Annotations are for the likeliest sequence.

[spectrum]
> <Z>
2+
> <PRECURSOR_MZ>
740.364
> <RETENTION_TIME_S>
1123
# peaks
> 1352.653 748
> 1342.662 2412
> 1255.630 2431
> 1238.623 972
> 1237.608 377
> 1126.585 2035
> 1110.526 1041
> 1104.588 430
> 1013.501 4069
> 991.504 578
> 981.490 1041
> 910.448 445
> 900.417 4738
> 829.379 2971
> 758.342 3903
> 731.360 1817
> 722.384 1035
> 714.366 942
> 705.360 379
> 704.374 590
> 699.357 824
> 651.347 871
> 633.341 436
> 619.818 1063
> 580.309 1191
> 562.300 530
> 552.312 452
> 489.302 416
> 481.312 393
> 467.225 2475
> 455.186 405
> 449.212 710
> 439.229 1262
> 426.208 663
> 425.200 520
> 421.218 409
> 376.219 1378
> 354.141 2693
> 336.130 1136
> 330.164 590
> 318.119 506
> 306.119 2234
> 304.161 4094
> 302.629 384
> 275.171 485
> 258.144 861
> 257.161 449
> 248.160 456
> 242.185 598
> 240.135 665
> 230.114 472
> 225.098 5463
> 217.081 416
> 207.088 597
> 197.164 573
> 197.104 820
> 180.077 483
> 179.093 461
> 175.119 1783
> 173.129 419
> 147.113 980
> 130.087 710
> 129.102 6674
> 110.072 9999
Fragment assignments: y1 +R 175.119, y2 +E 304.161, y6 758.342, y7 +A 829.379, y8 +A 900.417, y9 +L 1013.501, y10 +I 1126.585, y11 +E 1255.630, y12 +S 1342.662, b2 +HS 225.098, b3 +E 354.141, b4 +I 467.225, b5 +L 580.309, b6 +A 651.347, b7 +A 722.384, y11-18 1237.608, b2-18 207.088, b3-18 336.130, b4-18 449.212, b5-18 562.300, b6-18 633.341, b7-18 704.374, a2 197.104, a4 439.229, a5 552.312, precursor-18^2+ 731.360, internal SE 217.081, internal AAP 240.135, internal SEI 330.164, internal PNQD 455.186, imm. H 110.072
Matches: {"HSEILAAPNQDER": "high"}
Modifications: none
Elemental formula: C61H98N20O23
Bonds covered: 9 of 12
From protein: Syntaxin 1a (EmuJ_000746800, A0A068Y5Y6)
Precursor neutral mass: 1478.713 Da
Probably co-isolated: KIKEAYEEITQK, charge 2, m/z 740.41; its peaks: y1 147.113, b2 242.185, y2 275.171, y3 376.219, y4 489.302, y7 910.448, y8 981.490, b8 991.504, b9 1104.588, y9 1110.526, y10 1238.623

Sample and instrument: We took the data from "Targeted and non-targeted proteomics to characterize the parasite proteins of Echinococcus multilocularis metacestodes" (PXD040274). The sample under study is from Echinococcus multilocularis. The peptides result from digestion with trypsin. Fragmentation: HCD.